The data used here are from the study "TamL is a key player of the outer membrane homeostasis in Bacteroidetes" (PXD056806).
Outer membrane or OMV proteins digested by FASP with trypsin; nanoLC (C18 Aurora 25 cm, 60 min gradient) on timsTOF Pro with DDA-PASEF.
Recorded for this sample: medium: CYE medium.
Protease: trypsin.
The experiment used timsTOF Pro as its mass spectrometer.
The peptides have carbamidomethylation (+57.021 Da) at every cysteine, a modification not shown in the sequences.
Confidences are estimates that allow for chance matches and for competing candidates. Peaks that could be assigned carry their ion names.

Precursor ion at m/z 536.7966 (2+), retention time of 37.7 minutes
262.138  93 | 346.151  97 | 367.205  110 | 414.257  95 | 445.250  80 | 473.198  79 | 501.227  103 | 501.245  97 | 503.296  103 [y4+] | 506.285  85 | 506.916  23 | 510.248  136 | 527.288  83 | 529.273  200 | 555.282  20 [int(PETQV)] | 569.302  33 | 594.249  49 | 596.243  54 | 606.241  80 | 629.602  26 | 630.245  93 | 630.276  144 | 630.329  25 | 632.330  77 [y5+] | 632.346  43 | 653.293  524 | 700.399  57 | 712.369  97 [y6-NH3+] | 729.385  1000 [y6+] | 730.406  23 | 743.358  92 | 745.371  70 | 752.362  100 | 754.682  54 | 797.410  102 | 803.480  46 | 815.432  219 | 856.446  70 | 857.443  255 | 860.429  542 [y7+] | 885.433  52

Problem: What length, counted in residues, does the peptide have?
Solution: The peptide has 9 residues.

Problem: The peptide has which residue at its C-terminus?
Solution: R, that is, arginine.

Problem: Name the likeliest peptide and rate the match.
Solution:
1. IVMPETQVR (99%)
Apparently also in the isolation window: KDADAEIIVGGNYDK (3+, m/z 536.60): 262.138 (y2+), 501.227 (b5+), 630.276 (b6+), 653.293 (y6+), 743.358 (b7+), 752.362 (y7+), 856.446 (b8+)